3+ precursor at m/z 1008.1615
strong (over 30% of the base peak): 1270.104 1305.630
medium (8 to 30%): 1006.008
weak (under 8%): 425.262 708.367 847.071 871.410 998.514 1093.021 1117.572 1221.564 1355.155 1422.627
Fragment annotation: 425.26 = y3, 708.37 = y6, 1006.01 = y19 2+, 1093.02 = y20 2+, 1117.57 = y11, 1221.56 = y22 2+, 1270.10 = y23 2+, 1305.63 = y24 2+, 1355.16 = y25 2+
Proposed peptides:
#1 VDVVAPEQC[+71.0371]PEEGRLPDAGPPSPADHLR, probability 0.40

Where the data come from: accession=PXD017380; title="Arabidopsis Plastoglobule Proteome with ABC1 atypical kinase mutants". The sample comes from Arabidopsis thaliana. enzyme=trypsin. The peptides were measured on Q Exactive.